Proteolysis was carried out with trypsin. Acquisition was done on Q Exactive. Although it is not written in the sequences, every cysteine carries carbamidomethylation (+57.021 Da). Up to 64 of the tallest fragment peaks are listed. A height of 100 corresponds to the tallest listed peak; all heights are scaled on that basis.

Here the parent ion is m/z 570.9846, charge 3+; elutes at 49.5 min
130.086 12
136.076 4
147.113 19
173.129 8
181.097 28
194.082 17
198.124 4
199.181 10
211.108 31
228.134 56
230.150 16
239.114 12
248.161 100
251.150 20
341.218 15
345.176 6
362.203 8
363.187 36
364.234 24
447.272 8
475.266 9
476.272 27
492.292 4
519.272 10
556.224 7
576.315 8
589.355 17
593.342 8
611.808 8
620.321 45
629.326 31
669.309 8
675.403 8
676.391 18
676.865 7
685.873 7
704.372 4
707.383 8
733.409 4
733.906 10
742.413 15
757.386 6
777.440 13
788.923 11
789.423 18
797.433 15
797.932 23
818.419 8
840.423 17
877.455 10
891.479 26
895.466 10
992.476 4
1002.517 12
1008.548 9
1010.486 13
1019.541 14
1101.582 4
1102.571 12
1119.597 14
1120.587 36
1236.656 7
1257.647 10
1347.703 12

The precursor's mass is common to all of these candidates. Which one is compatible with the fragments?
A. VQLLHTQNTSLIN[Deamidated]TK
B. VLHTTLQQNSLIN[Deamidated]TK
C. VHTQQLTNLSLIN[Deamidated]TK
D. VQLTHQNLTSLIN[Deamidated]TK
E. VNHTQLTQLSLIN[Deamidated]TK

A fits best. Totals of matched b and y ions: 16 for A, 6 for B, 7 for C, 12 for D and 6 for E.

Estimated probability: 99%
Peak identities: y1-NH3 at 130.086, y1 at 147.113, b2-NH3 at 211.108, b2 at 228.134, y2-H2O at 230.150, int(HT) at 239.114, y2 at 248.161, int(LH) at 251.150, b3 at 341.218, y3-H2O at 345.176, y3 at 363.187, int(LLH) at 364.234, y4 at 476.272, int(QLLH) at 492.292, y5 at 589.355, y11-H2O²⁺ at 620.321, y11²⁺ at 629.326, y6 at 676.391, y12-H2O²⁺ at 676.865, y12²⁺ at 685.873, y13-H2O²⁺ at 733.409, y13-NH3²⁺ at 733.906, y13²⁺ at 742.413, y7 at 777.440, y14-H2O²⁺ at 797.433, y14-NH3²⁺ at 797.932, y8 at 891.479, y9-NH3 at 1002.517, y9 at 1019.541, y10-H2O at 1102.571, y10 at 1120.587, y11 at 1257.647